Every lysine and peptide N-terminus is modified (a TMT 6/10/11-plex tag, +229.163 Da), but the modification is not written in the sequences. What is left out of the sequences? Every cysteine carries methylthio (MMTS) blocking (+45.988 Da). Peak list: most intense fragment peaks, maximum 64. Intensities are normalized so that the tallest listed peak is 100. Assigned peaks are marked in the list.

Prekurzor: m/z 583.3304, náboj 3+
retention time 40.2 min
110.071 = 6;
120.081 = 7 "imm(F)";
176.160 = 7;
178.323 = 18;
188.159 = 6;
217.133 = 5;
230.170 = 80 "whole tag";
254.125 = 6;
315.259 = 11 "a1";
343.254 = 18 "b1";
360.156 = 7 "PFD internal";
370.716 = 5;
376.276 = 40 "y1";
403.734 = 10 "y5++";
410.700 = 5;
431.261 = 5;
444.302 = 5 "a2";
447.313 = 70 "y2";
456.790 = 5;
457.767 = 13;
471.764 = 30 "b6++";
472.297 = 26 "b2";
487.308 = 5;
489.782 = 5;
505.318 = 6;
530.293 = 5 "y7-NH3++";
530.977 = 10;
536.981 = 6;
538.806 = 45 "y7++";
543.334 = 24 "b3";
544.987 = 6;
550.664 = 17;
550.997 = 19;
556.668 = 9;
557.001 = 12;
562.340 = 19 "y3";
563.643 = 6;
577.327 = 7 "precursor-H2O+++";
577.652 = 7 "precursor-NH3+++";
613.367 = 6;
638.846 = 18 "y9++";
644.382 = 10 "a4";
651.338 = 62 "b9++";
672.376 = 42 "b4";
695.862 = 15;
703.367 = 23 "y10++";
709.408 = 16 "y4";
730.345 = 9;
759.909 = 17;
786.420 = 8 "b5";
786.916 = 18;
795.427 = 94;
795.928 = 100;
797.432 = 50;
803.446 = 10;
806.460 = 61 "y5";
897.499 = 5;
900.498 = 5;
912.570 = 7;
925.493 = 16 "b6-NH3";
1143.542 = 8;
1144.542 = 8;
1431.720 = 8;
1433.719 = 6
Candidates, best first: {"IEAQ(+0.98)NRPFDAK": 0.98}
Modified residues: deamidation on Q4 | Formula: C72[13C]8H128N18[15N]2O23 | Monoisotopic mass: 1746.9670 Da | Mass error: +1.3 ppm | Share of listed intensity explained: 55% | Bond coverage: 10 of 10 | Protein: Myosin-2 (Myh2, G3UW82) | Position in protein: 25-35 | Taxon: Mus musculus | Neutral mass: 1746.969 Da

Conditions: Sample from Mus musculus. Conditions of this sample: strain: C57BL/6J; material: quadriceps muscle; extract: TiO2 phosphopeptide enrichment (acetyl-lysine flow-through); sex: male; mixed groups: young, aged, aged + Corylin, pooled reference. For digestion, trypsin was used. Instrument of acquisition: Orbitrap Fusion Lumos.